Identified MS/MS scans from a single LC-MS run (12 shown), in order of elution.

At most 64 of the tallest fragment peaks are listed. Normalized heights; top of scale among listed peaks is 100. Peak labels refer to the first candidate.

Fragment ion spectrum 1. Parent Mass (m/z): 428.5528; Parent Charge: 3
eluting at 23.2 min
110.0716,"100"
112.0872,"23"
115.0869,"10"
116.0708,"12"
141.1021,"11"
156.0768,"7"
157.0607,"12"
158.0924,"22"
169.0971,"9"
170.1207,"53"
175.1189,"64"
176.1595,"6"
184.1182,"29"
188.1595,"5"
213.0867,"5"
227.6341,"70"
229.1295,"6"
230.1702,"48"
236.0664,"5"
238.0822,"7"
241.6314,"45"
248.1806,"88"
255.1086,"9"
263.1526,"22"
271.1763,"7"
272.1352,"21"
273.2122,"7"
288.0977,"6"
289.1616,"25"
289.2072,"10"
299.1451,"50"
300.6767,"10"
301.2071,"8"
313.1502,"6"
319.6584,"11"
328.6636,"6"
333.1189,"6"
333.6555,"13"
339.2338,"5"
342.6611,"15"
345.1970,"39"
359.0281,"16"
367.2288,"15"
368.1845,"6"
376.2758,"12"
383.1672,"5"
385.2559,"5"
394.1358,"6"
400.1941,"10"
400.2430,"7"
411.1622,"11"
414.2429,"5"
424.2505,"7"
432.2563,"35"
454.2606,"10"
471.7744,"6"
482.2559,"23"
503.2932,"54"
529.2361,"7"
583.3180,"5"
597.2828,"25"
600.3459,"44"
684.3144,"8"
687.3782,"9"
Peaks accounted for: [(175.1189, "y1"), (432.2563, "y4"), (503.2932, "y5"), (600.3459, "y6"), (300.6767, "y6^2"), (687.3782, "y7"), (345.1970, "b1"), (482.2559, "b2"), (241.6314, "b2^2"), (597.2828, "b3"), (299.1451, "b3^2"), (684.3144, "b4"), (342.6611, "b4^2"), (158.0924, "y1-NH3"), (271.1763, "y2-NH3"), (414.2429, "y4-H2O"), (583.3180, "y6-NH3"), (333.6555, "b4-H2O^2"), (454.2606, "a2"), (141.1021, "int PA-CO"), (169.0971, "int PA"), (313.1502, "int SPAG"), (110.0716, "H immonium"), (112.0872, "R-NH3 immonium"), (230.1702, "cleaved tag")]
Best candidate: [TMT6plex]-DHDSPAGSIR
Certainty: 99%
Molecular formula: C50[13C]4H87N16[15N]O19 | Cleavages seen: 7 of 9 | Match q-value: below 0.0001 | Measured neutral mass: 1282.637 Da | Order taken from the database: G7-I9

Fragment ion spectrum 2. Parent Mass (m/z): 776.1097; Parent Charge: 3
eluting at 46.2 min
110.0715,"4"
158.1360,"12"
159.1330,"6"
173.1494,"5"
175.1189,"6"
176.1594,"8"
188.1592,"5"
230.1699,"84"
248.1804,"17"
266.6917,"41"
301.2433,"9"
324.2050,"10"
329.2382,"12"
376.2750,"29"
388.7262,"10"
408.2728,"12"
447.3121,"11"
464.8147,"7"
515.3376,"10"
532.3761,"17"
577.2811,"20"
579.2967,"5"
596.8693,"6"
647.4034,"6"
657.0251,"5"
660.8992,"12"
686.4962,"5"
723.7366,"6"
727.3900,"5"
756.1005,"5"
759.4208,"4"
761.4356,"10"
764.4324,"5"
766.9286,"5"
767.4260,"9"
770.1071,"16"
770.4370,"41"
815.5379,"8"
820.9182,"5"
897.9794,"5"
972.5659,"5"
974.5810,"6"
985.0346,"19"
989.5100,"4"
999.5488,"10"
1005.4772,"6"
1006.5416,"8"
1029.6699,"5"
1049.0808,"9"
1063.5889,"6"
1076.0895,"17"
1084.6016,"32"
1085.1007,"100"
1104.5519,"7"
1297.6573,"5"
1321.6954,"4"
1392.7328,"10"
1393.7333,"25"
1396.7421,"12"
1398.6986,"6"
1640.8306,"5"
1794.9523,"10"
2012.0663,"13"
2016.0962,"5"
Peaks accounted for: [(376.2750, "y1"), (532.3761, "y2"), (266.6917, "y2^2"), (647.4034, "y3"), (324.2050, "y3^2"), (388.7262, "y4^2"), (1006.5416, "y6"), (1297.6573, "y8"), (1398.6986, "y9"), (1640.8306, "y11"), (820.9182, "y11^2"), (999.5488, "y12^2"), (329.2382, "b1"), (686.4962, "b2"), (815.5379, "b3"), (408.2728, "b3^2"), (464.8147, "b4^2"), (1029.6699, "b5"), (515.3376, "b5^2"), (596.8693, "b6^2"), (660.8992, "b7^2"), (1794.9523, "b11"), (897.9794, "b11^2"), (759.4208, "y4-NH3"), (989.5100, "y6-NH3"), (767.4260, "b9-NH3^2"), (301.2433, "a1"), (770.1071, "parent-H2O^3"), (770.4370, "parent-NH3^3"), (230.1699, "cleaved tag")]
Best candidate: [TMT6plex]-VK[TMT6plex]ELTYQTEEDRK[TMT6plex]
Certainty: 99%
Molecular formula: C94[13C]12H175N22[15N]3O32 | Cleavages seen: 11 of 12 | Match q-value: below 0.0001 | Measured neutral mass: 2325.307 Da | Order taken from the database: T8-E9

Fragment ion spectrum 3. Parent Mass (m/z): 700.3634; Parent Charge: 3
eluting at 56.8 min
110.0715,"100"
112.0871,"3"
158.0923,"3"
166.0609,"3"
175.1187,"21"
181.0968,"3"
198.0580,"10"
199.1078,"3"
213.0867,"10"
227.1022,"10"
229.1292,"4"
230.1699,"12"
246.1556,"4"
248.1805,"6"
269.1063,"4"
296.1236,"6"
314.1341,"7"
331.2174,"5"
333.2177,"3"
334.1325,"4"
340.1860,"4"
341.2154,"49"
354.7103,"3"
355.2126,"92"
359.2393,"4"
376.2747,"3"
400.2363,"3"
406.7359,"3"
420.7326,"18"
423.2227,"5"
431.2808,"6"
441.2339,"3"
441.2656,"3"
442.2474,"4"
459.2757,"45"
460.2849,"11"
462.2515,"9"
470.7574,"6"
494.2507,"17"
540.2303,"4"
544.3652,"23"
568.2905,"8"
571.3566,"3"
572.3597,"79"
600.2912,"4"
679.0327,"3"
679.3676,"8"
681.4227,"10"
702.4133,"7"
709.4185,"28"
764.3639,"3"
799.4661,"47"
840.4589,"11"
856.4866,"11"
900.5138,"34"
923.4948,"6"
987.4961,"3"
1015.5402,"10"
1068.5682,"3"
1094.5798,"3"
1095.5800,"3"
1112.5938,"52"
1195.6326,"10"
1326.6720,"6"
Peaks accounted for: [(175.1187, "y1"), (246.1556, "y2"), (359.2393, "y3"), (460.2849, "y4"), (702.4133, "y6"), (799.4661, "y7"), (400.2363, "y7^2"), (900.5138, "y8"), (1015.5402, "y9"), (1112.5938, "y10"), (764.3639, "y13^2"), (331.2174, "b1"), (459.2757, "b2"), (572.3597, "b3"), (709.4185, "b4"), (355.2126, "b4^2"), (840.4589, "b5"), (420.7326, "b5^2"), (987.4961, "b6"), (494.2507, "b6^2"), (600.2912, "b8^2"), (158.0923, "y1-NH3"), (229.1292, "y2-NH3"), (1094.5798, "y10-H2O"), (1195.6326, "y11-CH4SO"), (1326.6720, "y12-CH4SO"), (441.2656, "b2-H2O"), (442.2474, "b2-NH3"), (923.4948, "b6-CH4SO"), (431.2808, "a2"), (544.3652, "a3"), (681.4227, "a4"), (679.0327, "parent-CH4SO^3"), (181.0968, "int TP-H2O"), (199.1078, "int TP"), (213.0867, "int PD"), (227.1022, "int PE"), (269.1063, "int HM"), (296.1236, "int PDT-H2O"), (314.1341, "int PDT"), (340.1860, "int PEI"), (441.2339, "int TPEI"), (540.2303, "int PDTPE"), (110.0715, "H immonium"), (112.0871, "R-NH3 immonium"), (230.1699, "cleaved tag"), (679.3676, "parent-CH4SO^3 isotope"), (1095.5800, "y10-H2O isotope")]
Best candidate: [TMT6plex]-TQIHMM[Oxidation]PDTPEITLAR
Certainty: 99%
Molecular formula: C87[13C]4H152N23[15N]O28S2 | Cleavages seen: 14 of 15 | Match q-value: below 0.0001 | Measured neutral mass: 2098.068 Da | Order taken from the database: E11-I12

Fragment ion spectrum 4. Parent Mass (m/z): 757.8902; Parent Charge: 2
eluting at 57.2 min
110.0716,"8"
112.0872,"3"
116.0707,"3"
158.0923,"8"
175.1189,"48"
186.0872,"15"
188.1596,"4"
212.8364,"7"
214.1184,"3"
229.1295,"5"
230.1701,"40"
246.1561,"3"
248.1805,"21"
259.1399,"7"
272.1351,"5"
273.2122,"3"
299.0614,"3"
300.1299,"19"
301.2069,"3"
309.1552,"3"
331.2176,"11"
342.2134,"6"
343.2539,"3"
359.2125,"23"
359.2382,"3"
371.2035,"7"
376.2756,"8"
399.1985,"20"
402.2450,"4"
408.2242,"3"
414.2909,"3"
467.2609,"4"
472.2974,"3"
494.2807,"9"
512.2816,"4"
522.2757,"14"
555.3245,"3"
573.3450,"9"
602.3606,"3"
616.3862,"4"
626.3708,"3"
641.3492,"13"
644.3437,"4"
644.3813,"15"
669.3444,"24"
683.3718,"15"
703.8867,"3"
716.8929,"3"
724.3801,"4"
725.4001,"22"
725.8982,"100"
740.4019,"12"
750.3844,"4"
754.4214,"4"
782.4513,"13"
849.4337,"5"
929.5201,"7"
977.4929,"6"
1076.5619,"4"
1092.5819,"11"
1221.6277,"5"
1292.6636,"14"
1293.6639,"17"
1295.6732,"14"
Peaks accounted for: [(175.1189, "y1"), (602.3606, "y5"), (359.2125, "b1"), (522.2757, "b2"), (669.3444, "b3"), (158.0923, "y1-NH3"), (259.1399, "y2-NH3"), (782.4513, "y7-CH4SO"), (929.5201, "y8-CH4SO"), (1092.5819, "y9-CH4SO"), (849.4337, "b5-CH4SO"), (977.4929, "b6-CH4SO"), (1076.5619, "b7-CH4SO"), (1221.6277, "b8-H2O"), (331.2176, "a1"), (494.2807, "a2"), (641.3492, "a3"), (725.8982, "parent-CH4SO^2"), (112.0872, "R-NH3 immonium"), (230.1701, "cleaved tag")]
Best candidate: [TMT6plex]-EYFPM[Oxidation]QVVTR
Certainty: 99%
Molecular formula: C66[13C]4H108N15[15N]O19S | Cleavages seen: 5 of 9 | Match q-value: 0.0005 | Measured neutral mass: 1513.766 Da | Order taken from the database: P4-M5, Q6-T9

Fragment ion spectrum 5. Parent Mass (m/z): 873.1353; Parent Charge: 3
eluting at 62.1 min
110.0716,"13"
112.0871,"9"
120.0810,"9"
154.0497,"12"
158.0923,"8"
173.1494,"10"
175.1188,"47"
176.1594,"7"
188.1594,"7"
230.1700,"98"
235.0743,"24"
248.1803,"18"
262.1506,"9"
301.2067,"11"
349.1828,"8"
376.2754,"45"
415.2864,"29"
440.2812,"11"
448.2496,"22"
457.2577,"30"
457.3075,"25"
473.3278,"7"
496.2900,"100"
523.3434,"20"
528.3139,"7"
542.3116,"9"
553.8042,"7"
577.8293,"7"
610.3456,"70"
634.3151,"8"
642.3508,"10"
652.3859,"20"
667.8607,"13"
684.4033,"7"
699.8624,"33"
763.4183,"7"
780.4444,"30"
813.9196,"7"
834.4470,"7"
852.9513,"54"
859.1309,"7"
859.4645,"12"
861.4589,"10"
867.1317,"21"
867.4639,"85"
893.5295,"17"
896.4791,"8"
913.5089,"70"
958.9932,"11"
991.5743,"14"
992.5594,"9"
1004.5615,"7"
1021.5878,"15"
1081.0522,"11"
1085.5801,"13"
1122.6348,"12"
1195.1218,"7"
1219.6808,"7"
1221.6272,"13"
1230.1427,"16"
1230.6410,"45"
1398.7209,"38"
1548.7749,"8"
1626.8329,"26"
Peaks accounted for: [(175.1188, "y1"), (262.1506, "y2"), (349.1828, "y3"), (448.2496, "y4"), (634.3151, "y6"), (991.5743, "y7"), (496.2900, "y7^2"), (553.8042, "y8^2"), (1219.6808, "y9"), (610.3456, "y9^2"), (667.8607, "y10^2"), (852.9513, "y14^2"), (958.9932, "y16^2"), (1081.0522, "y18^2"), (301.2067, "b1"), (457.3075, "b2"), (913.5089, "b6"), (457.2577, "b6^2"), (542.3116, "b8^2"), (577.8293, "b9^2"), (642.3508, "b10^2"), (1398.7209, "b11"), (699.8624, "b11^2"), (1626.8329, "b13"), (813.9196, "b13^2"), (1085.5801, "b16^2"), (158.0923, "y1-NH3"), (440.2812, "b2-NH3"), (684.4033, "b4-NH3"), (896.4791, "b6-NH3"), (867.1317, "parent-H2O^3"), (867.4639, "parent-NH3^3"), (415.2864, "int K[TMT6plex]G"), (112.0871, "R-NH3 immonium"), (120.0810, "F immonium"), (230.1700, "cleaved tag")]
Best candidate: [TMT6plex]-ARPFPDGLAEDIDK[TMT6plex]GEVSSR
Certainty: 99%
Molecular formula: C108[13C]8H187N29[15N]2O37 | Cleavages seen: 15 of 19 | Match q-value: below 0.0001 | Measured neutral mass: 2616.384 Da | Order taken from the database: P3-F4, P5-D6, G7-L8, G15-E16

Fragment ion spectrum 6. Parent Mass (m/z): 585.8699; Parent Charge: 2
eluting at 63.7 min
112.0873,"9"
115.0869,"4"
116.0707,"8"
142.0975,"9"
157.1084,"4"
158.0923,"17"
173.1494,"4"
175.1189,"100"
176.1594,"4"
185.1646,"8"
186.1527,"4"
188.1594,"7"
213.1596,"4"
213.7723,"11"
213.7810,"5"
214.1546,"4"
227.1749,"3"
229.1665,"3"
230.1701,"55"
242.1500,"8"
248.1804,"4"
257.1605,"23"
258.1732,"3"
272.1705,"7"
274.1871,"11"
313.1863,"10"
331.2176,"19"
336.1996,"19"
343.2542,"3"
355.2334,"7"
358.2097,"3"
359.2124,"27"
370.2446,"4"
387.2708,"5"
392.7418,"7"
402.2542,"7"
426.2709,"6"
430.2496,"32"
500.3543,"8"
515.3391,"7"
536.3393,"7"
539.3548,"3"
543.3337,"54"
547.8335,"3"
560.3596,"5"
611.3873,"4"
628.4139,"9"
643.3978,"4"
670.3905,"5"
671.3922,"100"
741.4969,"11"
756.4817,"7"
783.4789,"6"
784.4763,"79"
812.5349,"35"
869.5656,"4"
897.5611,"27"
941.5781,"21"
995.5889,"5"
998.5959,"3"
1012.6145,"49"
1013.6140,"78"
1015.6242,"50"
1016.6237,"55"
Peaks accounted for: [(175.1189, "y1"), (274.1871, "y2"), (387.2708, "y3"), (500.3543, "y4"), (628.4139, "y5"), (741.4969, "y6"), (812.5349, "y7"), (359.2124, "b1"), (430.2496, "b2"), (543.3337, "b3"), (671.3922, "b4"), (784.4763, "b5"), (897.5611, "b6"), (157.1084, "y1-H2O"), (158.0923, "y1-NH3"), (257.1605, "y2-NH3"), (370.2446, "y3-NH3"), (611.3873, "y5-NH3"), (331.2176, "a1"), (402.2542, "a2"), (515.3391, "a3"), (643.3978, "a4"), (756.4817, "a5"), (869.5656, "a6"), (185.1646, "int IV-CO"), (213.1596, "int IV"), (214.1546, "int IQ-CO"), (227.1749, "int LI"), (242.1500, "int IQ"), (313.1863, "int AIQ"), (355.2334, "int IQL"), (426.2709, "int AIQL"), (112.0873, "R-NH3 immonium"), (230.1701, "cleaved tag")]
Best candidate: [TMT6plex]-EAIQLIVR
Certainty: 99%
Molecular formula: C50[13C]4H96N13[15N]O14 | Cleavages seen: 7 of 7 | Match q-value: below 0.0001 | Measured neutral mass: 1169.725 Da | Order taken from the database: none

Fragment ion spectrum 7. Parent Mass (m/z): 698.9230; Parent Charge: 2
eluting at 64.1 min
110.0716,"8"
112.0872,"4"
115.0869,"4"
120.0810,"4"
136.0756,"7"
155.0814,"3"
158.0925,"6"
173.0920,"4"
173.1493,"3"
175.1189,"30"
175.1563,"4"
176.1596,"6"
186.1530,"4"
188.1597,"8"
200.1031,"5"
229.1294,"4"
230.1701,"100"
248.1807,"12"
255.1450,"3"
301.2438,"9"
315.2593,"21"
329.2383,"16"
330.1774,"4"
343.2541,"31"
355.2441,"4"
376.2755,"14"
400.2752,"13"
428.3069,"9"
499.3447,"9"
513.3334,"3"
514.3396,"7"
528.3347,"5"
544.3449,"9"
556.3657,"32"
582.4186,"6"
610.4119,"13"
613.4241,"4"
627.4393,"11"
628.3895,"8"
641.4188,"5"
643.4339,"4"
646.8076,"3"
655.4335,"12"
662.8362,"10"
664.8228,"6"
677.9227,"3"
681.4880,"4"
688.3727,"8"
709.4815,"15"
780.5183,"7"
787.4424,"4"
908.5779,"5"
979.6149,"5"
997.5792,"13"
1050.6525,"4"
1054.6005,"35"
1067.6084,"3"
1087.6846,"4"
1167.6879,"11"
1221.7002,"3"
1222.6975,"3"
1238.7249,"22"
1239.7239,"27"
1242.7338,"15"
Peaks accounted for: [(175.1189, "y1"), (688.3727, "y7"), (787.4424, "y8"), (997.5792, "y10"), (1054.6005, "y11"), (343.2541, "b1"), (400.2752, "b2"), (610.4119, "b4"), (709.4815, "b5"), (780.5183, "b6"), (908.5779, "b7"), (979.6149, "b8"), (1050.6525, "b9"), (158.0925, "y1-NH3"), (229.1294, "y2-NH3"), (330.1774, "y3-NH3"), (315.2593, "a1"), (582.4186, "a4"), (681.4880, "a5"), (112.0872, "R-NH3 immonium"), (230.1701, "cleaved tag")]
Best candidate: [TMT6plex]-LGPLVAQAATAR
Certainty: 99%
Molecular formula: C59[13C]4H110N17[15N]O17 | Cleavages seen: 9 of 11 | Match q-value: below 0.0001 | Measured neutral mass: 1395.831 Da | Order taken from the database: P3-L4, T10-A11

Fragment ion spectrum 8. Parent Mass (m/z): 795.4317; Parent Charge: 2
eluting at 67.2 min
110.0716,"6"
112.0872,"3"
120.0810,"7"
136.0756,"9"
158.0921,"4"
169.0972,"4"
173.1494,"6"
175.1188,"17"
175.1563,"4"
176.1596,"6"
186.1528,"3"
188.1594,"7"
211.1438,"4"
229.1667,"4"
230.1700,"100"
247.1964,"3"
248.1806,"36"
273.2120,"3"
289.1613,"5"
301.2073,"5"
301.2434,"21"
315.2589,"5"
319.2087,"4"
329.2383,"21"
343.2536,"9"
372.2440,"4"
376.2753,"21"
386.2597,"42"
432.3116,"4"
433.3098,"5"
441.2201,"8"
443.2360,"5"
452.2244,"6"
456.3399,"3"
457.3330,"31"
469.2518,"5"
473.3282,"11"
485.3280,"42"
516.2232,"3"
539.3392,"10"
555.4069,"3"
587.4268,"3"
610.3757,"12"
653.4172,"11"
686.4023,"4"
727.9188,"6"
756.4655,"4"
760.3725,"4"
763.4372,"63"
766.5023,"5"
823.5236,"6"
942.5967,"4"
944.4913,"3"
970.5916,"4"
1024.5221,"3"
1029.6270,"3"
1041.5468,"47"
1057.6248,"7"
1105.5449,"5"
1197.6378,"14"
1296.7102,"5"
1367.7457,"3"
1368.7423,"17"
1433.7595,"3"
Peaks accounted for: [(175.1188, "y1"), (289.1613, "y2"), (1105.5449, "y10"), (329.2383, "b1"), (386.2597, "b2"), (485.3280, "b3"), (653.4172, "b5"), (766.5023, "b6"), (823.5236, "b7"), (970.5916, "b8"), (1057.6248, "b9"), (158.0921, "y1-NH3"), (469.2518, "y4-CH4SO"), (516.2232, "y4-NH3"), (760.3725, "y7-CH4SO"), (944.4913, "y9-CH4SO"), (1041.5468, "y10-CH4SO"), (1197.6378, "y12-CH4SO"), (301.2434, "a1"), (457.3330, "a3"), (942.5967, "a8"), (1029.6270, "a9"), (763.4372, "parent-CH4SO^2"), (112.0872, "R-NH3 immonium"), (120.0810, "F immonium"), (230.1700, "cleaved tag")]
Best candidate: [TMT6plex]-VGVPALGFSPM[Oxidation]NR
Certainty: 99%
Molecular formula: C68[13C]4H117N18[15N]O19S | Cleavages seen: 10 of 12 | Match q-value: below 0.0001 | Measured neutral mass: 1588.849 Da | Order taken from the database: P4-A5, P10-M11

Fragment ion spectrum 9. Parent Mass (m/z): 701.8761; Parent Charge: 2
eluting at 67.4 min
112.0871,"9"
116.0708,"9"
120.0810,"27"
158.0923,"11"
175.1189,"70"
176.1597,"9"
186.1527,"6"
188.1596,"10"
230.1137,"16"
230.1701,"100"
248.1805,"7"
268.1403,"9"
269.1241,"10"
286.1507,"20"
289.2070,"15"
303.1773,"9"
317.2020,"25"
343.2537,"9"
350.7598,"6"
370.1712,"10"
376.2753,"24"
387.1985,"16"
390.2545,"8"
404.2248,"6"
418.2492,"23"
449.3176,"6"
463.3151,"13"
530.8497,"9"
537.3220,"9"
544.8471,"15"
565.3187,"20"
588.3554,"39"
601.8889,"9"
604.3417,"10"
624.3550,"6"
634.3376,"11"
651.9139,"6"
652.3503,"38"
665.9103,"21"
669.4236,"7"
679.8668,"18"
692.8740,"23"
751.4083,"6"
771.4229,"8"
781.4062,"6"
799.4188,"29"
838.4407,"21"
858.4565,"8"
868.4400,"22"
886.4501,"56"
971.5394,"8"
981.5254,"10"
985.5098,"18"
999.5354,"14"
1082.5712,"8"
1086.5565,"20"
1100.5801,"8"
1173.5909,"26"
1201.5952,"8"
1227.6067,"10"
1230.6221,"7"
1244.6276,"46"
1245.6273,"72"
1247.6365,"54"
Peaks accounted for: [(175.1189, "y1"), (303.1773, "y2"), (404.2248, "y3"), (604.3417, "y5"), (751.4083, "y6"), (838.4407, "y7"), (985.5098, "y8"), (1086.5565, "y9"), (317.2020, "b1"), (418.2492, "b2"), (565.3187, "b3"), (652.3503, "b4"), (799.4188, "b5"), (886.4501, "b6"), (999.5354, "b7"), (1100.5801, "b8"), (158.0923, "y1-NH3"), (286.1507, "y2-NH3"), (387.1985, "y3-NH3"), (634.3376, "b4-H2O"), (781.4062, "b5-H2O"), (868.4400, "b6-H2O"), (981.5254, "b7-H2O"), (1082.5712, "b8-H2O"), (289.2070, "a1"), (390.2545, "a2"), (537.3220, "a3"), (624.3550, "a4"), (771.4229, "a5"), (858.4565, "a6"), (971.5394, "a7"), (692.8740, "parent-H2O^2"), (230.1137, "int TQ"), (112.0871, "R-NH3 immonium"), (120.0810, "F immonium"), (230.1701, "cleaved tag")]
Best candidate: [TMT6plex]-STFSFSLTQR
Certainty: 99%
Molecular formula: C60[13C]4H100N15[15N]O19 | Cleavages seen: 9 of 9 | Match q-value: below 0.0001 | Measured neutral mass: 1401.738 Da | Order taken from the database: none

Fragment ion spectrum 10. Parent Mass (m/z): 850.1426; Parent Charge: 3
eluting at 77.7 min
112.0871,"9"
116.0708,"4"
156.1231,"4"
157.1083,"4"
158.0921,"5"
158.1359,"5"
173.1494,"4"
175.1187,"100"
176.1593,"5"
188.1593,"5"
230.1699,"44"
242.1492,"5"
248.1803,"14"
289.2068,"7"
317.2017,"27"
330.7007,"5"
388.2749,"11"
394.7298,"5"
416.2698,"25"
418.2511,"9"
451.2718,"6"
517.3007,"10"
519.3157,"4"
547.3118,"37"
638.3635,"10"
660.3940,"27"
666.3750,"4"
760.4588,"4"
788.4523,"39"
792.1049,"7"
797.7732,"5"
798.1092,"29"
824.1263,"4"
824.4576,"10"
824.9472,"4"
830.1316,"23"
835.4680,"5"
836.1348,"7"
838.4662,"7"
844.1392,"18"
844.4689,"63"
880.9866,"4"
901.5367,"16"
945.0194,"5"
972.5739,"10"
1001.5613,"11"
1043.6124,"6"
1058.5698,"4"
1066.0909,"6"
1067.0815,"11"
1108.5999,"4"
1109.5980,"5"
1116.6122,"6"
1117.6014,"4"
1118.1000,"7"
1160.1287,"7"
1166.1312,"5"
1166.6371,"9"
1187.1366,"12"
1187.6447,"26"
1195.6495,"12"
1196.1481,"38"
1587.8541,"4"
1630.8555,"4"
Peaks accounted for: [(175.1187, "y1"), (418.2511, "y3"), (517.3007, "y6^2"), (638.3635, "y8^2"), (880.9866, "y13^2"), (945.0194, "y14^2"), (1067.0815, "y16^2"), (1116.6122, "y17^2"), (317.2017, "b1"), (416.2698, "b2"), (547.3118, "b3"), (660.3940, "b4"), (788.4523, "b5"), (901.5367, "b6"), (972.5739, "b7"), (1043.6124, "b8"), (1001.5613, "b14^2"), (1066.0909, "b15^2"), (1109.5980, "b16^2"), (1187.6447, "b17^2"), (157.1083, "y1-H2O"), (158.0921, "y1-NH3"), (1630.8555, "y12-NH3"), (1058.5698, "y16-NH3^2"), (289.2068, "a1"), (388.2749, "a2"), (519.3157, "a3"), (760.4588, "a5"), (844.1392, "parent-H2O^3"), (844.4689, "parent-NH3^3"), (242.1492, "int LQ"), (112.0871, "R-NH3 immonium"), (230.1699, "cleaved tag")]
Best candidate: [TMT6plex]-SVMLQIAATELEK[TMT6plex]EESRR
Certainty: 99%
Molecular formula: C103[13C]8H192N28[15N]2O35S | Cleavages seen: 14 of 17 | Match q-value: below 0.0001 | Measured neutral mass: 2547.406 Da | Order taken from the database: T9-E10, L11-E12, K13-E14

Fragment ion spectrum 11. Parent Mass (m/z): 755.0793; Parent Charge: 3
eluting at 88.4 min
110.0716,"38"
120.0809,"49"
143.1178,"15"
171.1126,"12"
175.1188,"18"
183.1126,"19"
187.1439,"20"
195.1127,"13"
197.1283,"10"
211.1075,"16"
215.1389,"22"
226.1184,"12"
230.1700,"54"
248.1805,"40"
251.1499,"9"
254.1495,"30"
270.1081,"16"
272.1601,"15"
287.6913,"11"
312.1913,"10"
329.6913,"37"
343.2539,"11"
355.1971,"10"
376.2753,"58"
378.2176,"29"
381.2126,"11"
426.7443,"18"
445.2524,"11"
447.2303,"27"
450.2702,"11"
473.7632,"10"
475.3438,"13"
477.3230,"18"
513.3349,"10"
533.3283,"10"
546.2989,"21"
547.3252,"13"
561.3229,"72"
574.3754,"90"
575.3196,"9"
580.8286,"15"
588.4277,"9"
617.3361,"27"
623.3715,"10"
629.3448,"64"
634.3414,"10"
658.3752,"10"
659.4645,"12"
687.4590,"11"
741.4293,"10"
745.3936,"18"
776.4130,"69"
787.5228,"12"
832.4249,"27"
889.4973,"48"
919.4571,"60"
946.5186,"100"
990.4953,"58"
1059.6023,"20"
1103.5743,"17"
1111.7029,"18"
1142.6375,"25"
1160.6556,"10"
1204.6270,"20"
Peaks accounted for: [(175.1188, "y1"), (447.2303, "y4"), (546.2989, "y5"), (617.3361, "y6"), (745.3936, "y7"), (832.4249, "y8"), (919.4571, "y9"), (990.4953, "y10"), (1103.5743, "y11"), (1204.6270, "y12"), (343.2539, "b1"), (629.3448, "b4"), (776.4130, "b5"), (889.4973, "b6"), (946.5186, "b7"), (1059.6023, "b8"), (1160.6556, "b9"), (1142.6375, "b9-H2O"), (143.1178, "int LG-CO"), (171.1126, "int LG"), (187.1439, "int IT-CO"), (197.1283, "int IT-H2O"), (215.1389, "int IT"), (254.1495, "int GIT-H2O"), (272.1601, "int GIT"), (120.0809, "F immonium"), (230.1700, "cleaved tag")]
Best candidate: [TMT6plex]-LGNDFLGITLASSQAVSNAR
Certainty: 99%
Molecular formula: C95[13C]4H164N27[15N]O32 | Cleavages seen: 15 of 19 | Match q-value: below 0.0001 | Measured neutral mass: 2262.216 Da | Order taken from the database: G2-D4, S17-A19

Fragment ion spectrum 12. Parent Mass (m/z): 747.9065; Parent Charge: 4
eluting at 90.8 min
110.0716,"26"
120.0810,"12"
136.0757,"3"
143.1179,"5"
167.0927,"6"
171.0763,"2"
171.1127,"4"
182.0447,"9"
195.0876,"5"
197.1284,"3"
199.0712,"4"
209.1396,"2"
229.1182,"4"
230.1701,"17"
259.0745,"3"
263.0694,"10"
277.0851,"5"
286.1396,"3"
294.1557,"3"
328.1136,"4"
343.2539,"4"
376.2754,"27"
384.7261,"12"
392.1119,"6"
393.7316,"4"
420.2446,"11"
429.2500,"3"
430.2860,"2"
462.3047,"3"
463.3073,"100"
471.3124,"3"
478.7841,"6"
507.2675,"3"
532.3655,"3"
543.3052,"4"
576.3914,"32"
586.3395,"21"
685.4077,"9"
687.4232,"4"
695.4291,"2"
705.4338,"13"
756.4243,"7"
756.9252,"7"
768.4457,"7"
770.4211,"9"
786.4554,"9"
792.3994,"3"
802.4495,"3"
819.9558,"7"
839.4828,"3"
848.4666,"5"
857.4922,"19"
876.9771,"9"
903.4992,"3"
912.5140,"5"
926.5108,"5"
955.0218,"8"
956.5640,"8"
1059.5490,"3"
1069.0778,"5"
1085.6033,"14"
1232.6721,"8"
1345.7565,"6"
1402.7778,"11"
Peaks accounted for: [(376.2754, "y1"), (463.3073, "y2"), (576.3914, "y3"), (705.4338, "y4"), (343.2539, "b1"), (471.3124, "b3"), (586.3395, "b4"), (685.4077, "b5"), (786.4554, "b6"), (857.4922, "b7"), (956.5640, "b8"), (1085.6033, "b9"), (1232.6721, "b10"), (1345.7565, "b11"), (1402.7778, "b12"), (770.4211, "b13^2"), (819.9558, "b14^2"), (848.4666, "b15^2"), (876.9771, "b16^2"), (926.5108, "b17^2"), (955.0218, "b18^2"), (1069.0778, "b20^2"), (687.4232, "y4-H2O"), (903.4992, "y6-CH4SO"), (768.4457, "b6-H2O"), (839.4828, "b7-H2O"), (143.1179, "int AV-CO"), (167.0927, "int GH-CO"), (171.1127, "int AV"), (195.0876, "int GH"), (229.1182, "int VE"), (259.0745, "int M[Oxidation]E-H2O"), (263.0694, "int DM[Oxidation]"), (277.0851, "int M[Oxidation]E"), (286.1396, "int ADV"), (294.1557, "int GHV"), (392.1119, "int DM[Oxidation]E"), (110.0716, "H immonium"), (120.0810, "F immonium"), (230.1701, "cleaved tag")]
Best candidate: [TMT6plex]-LGADVTAVEFLGHVGGVGIDM[Oxidation]EISK[TMT6plex]
Certainty: 99%
Molecular formula: C127[13C]8H220N30[15N]2O41S | Cleavages seen: 22 of 24 | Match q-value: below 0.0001 | Measured neutral mass: 2987.597 Da | Order taken from the database: G2-A3, I19-D20

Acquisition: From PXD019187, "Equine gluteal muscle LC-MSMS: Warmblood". Origin (species): Equus caballus. Recorded for this sample: strain: Warmblood; material: gluteus medius muscle; mixed groups: myofibrillar myopathy and control horses in one TMT10 set; extract: RIPA buffer protein extract, tryptic peptides. Protease for the digest: trypsin. MS used: Q Exactive HF.